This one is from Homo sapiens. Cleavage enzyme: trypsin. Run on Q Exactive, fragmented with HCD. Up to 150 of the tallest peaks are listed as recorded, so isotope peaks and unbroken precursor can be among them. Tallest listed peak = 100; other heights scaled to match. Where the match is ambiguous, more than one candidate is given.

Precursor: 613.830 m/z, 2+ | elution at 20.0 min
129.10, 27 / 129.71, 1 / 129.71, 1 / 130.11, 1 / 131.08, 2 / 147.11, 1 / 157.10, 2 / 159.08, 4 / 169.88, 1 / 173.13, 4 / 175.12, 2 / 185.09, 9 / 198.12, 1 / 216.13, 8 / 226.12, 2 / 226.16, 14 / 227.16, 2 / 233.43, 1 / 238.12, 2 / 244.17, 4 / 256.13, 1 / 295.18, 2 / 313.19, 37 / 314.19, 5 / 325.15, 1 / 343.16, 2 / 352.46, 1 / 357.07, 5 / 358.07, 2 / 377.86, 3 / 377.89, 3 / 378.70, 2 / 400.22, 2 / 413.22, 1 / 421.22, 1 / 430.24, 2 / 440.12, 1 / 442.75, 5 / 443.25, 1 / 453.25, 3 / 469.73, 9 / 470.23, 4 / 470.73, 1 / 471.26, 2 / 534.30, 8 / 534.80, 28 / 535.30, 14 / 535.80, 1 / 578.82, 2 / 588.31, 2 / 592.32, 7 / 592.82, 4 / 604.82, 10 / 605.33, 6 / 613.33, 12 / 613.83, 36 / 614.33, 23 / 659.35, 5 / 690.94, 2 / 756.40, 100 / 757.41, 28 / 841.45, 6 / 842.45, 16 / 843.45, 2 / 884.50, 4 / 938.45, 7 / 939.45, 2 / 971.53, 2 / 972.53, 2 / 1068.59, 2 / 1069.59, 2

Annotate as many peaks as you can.
y1 175.12, y4 430.24, y6 588.31, y7 659.35, y8 756.40, y8^2 378.70, y9 884.50, y9^2 442.75, y10 971.53, y11 1068.59, y11^2 534.80, b2 159.08, b3 256.13, b4 343.16, b5 471.26, y4-17 413.22, b3-18 238.12, b4-18 325.15, b5-18 453.25, a2 131.08, precursor-18^2 604.82, precursor^2 613.83, int(SP-28) 157.10, int(SP) 185.09, int(SK-18) 198.12, int(SK) 216.13, int(KP) 226.16, int(PSK-18) 295.18, int(PSK) 313.19, int(SPSK) 400.22, int(KP) isotope 227.16, int(PSK) isotope 314.19, y9^2 isotope 443.25, y11^2 isotope 535.30, y11^2 2nd isotope 535.80, precursor-18^2 isotope 605.33, precursor^2 isotope 614.33, y8 isotope 757.41, y10 isotope 972.53, y11 isotope 1069.59

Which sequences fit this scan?
- ASPSKPASAPASR, probability 99%

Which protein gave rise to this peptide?
Microtubule-associated protein 4 (MAP4, P27816), residues 786 to 798.